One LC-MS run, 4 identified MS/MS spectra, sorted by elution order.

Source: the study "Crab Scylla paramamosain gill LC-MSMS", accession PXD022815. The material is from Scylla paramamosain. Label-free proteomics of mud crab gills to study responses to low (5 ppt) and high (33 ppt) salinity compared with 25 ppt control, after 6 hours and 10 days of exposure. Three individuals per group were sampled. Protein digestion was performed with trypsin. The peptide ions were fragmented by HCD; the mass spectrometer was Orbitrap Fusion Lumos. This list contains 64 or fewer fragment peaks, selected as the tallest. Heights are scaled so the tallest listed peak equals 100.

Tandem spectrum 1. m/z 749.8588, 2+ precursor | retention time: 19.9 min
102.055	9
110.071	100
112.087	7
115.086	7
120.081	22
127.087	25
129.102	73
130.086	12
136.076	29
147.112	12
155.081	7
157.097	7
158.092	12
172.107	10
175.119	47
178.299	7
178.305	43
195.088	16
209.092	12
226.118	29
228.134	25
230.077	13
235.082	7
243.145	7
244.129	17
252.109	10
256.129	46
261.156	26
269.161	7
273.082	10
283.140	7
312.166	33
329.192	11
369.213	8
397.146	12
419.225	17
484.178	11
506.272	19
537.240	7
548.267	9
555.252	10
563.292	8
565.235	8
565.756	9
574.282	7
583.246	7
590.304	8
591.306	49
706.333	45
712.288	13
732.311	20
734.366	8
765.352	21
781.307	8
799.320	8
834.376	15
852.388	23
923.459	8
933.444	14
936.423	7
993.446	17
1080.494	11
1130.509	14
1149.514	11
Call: [+27.9949]-NIIHGSDSVESANK
Match confidence: good
Molecular formula: C61H99N19O25; Theoretical neutral mass: 1497.7060 Da; Bonds covered: 10 of 13
Peaks accounted for:
| m/z | ion |
|---|---|
| 102.055 | imm(E) |
| 110.071 | imm(H) |
| 129.102 | y1-H2O |
| 130.086 | y1-NH3 |
| 147.112 | y1 |
| 228.134 | a2 |
| 243.145 | y2-H2O |
| 244.129 | y2-NH3 |
| 256.129 | b2 |
| 261.156 | y2 |
| 369.213 | b3 |
| 397.146 | HGSD internal |
| 419.225 | y4 |
| 506.272 | b4 |
| 548.267 | y5 |
| 563.292 | b5 |
| 565.756 | y11²⁺ |
| 734.366 | y7 |
| 765.352 | b7 |
| 834.376 | b8-H2O |
| 852.388 | b8 |
| 933.444 | b9-H2O |
| 936.423 | y9 |
| 993.446 | y10 |
| 1080.494 | b10 |
| 1130.509 | y11 |
| 1149.514 | b11-H2O |

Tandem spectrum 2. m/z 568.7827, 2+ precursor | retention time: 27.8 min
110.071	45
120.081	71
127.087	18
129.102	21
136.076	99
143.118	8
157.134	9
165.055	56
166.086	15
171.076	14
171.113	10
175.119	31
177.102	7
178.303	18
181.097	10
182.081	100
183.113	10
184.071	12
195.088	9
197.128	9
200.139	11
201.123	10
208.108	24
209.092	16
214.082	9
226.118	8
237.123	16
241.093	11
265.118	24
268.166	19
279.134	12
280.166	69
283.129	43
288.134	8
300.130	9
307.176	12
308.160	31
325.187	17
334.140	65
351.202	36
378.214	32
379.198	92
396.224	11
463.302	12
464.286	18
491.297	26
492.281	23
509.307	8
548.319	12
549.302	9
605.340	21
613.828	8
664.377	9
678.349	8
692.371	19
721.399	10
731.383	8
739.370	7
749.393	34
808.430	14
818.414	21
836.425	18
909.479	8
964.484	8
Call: QPVAIGGSGSTY
Match confidence: firm
Molecular formula: C49H77N13O18; Theoretical neutral mass: 1135.5510 Da; Bonds covered: 6 of 11; Protein: Proteasome subunit beta (O3P69_017839, A0AAW0TIU8)
Peaks accounted for:
| m/z | ion |
|---|---|
| 136.076 | imm(Y) |
| 143.118 | VA-CO internal |
| 171.113 | VA internal |
| 182.081 | y1 |
| 197.128 | PV internal |
| 208.108 | b2-H2O |
| 209.092 | b2-NH3 |
| 226.118 | b2 |
| 265.118 | y2-H2O |
| 268.166 | PVA internal |
| 283.129 | y2 |
| 307.176 | b3-H2O |
| 308.160 | b3-NH3 |
| 325.187 | b3 |
| 378.214 | b4-H2O |
| 379.198 | b4-NH3 |
| 396.224 | b4 |
| 491.297 | b5-H2O |
| 492.281 | b5-NH3 |
| 509.307 | b5 |
| 548.319 | b6-H2O |
| 549.302 | b6-NH3 |
| 605.340 | b7-H2O |
| 692.371 | b8-H2O |
| 749.393 | b9-H2O |
| 836.425 | b10-H2O |

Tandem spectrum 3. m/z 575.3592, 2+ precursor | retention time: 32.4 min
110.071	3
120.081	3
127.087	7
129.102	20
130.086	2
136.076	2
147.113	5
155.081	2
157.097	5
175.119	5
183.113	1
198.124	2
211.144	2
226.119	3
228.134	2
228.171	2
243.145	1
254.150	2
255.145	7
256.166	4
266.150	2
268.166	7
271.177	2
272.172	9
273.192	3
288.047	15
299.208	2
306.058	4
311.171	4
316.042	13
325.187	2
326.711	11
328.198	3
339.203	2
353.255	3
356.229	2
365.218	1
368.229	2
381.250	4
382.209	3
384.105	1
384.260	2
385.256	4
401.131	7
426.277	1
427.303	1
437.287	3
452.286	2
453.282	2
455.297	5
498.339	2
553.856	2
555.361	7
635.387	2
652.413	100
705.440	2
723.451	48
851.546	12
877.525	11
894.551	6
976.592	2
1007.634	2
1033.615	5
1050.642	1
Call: VGVK[+43.0058]APGIIPR
Match confidence: good
Molecular formula: C52H92N16O13; Theoretical neutral mass: 1148.7030 Da; Bonds covered: 10 of 10; Protein: ATP synthase subunit alpha (O3P69_017724, A0AAW0SJ94)
Peaks accounted for:
| m/z | ion |
|---|---|
| 127.087 | PG-CO internal |
| 129.102 | a2 |
| 155.081 | PG internal |
| 157.097 | b2 |
| 175.119 | y1 |
| 211.144 | IP internal |
| 226.119 | APG internal |
| 228.171 | a3 |
| 243.145 | K[+43.0058]A internal |
| 255.145 | y2-NH3 |
| 256.166 | b3 |
| 268.166 | PGI internal |
| 271.177 | VK[+43.0058] internal |
| 272.172 | y2 |
| 326.711 | y6²⁺ |
| 328.198 | GVK[+43.0058] internal |
| 339.203 | APGI internal |
| 368.229 | y3-NH3 |
| 381.250 | PGII internal |
| 385.256 | y3 |
| 498.339 | y4 |
| 555.361 | y5 |
| 635.387 | y6-NH3 |
| 652.413 | y6 |
| 723.451 | y7 |
| 877.525 | y8-NH3 |
| 894.551 | y8 |
| 976.592 | y9-NH3 |
| 1033.615 | y10-NH3 |
| 1050.642 | y10 |

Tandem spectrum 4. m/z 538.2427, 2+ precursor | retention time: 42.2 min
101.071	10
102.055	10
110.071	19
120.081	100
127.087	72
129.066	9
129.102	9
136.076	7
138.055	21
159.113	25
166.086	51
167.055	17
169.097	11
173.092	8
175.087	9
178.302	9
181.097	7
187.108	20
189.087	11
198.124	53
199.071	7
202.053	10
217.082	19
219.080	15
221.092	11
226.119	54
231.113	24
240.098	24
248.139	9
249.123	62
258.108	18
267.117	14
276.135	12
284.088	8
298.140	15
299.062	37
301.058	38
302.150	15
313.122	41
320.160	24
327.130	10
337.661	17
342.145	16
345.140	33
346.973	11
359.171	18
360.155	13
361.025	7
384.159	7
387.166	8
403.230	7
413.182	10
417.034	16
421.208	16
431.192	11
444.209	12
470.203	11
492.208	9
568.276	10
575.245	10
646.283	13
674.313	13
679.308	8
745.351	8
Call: VSEQFTAM[+15.9949]F
Match confidence: firm
Molecular formula: C48H70N10O16S; Theoretical neutral mass: 1074.4692 Da; Bonds covered: 5 of 8
Peaks accounted for:
| m/z | ion |
|---|---|
| 101.071 | imm(Q) |
| 102.055 | imm(E) |
| 120.081 | imm(F) |
| 159.113 | a2 |
| 166.086 | y1 |
| 169.097 | b2-H2O |
| 187.108 | b2 |
| 249.123 | y2-CH4SO |
| 298.140 | b3-H2O |
| 313.122 | y2 |
| 320.160 | y3-CH4SO |
| 327.130 | SEQ-H2O internal |
| 345.140 | SEQ internal |
| 384.159 | y3 |
| 421.208 | y4-CH4SO |
| 444.209 | b4 |
| 492.208 | SEQF internal |
| 568.276 | y5-CH4SO |
| 674.313 | b6-H2O |
| 745.351 | b7-H2O |